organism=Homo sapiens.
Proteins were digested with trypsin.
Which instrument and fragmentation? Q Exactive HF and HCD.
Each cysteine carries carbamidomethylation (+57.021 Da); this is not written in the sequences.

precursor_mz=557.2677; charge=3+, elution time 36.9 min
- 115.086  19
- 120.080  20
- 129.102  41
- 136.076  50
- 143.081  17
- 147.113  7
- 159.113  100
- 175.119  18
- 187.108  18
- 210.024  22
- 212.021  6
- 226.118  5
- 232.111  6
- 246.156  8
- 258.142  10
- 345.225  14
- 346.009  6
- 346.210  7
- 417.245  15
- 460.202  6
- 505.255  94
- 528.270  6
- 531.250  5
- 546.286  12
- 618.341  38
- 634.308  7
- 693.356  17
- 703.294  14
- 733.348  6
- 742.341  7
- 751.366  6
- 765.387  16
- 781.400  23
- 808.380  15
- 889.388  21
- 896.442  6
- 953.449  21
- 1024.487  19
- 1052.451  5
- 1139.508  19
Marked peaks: 175.119 is y1 +R, 246.156 is y2 +A, 345.225 is y3 +V, 505.255 is y4 +C, 618.341 is y5 +L, 781.400 is y6 +Y, 953.449 is y8 +GD, 1024.487 is y9 +A, 1139.508 is y10 +D, 634.308 is y11^2 +K, 742.341 is y13^2 +TD, 187.108 is b2 +SV, 889.388 is b9, 1052.451 is b10 +Y, 159.113 is a2, 460.202 is internal TDKD, 136.076 is imm(Y)
Best candidate: SVTDKDAGDYLCVAR, probability 99%
Modifications: only the fixed ones; Chemical formula: C69H112N20O26S; Calculated monoisotopic mass: 1668.7777 Da; Intensity explained: 62%; Bonds covered: 11 of 14; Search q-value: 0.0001; Protein's organism: Homo sapiens; Measured neutral mass: 1668.781 Da; Stretches of unproven order: S1-V2, T3-D4, G8-D9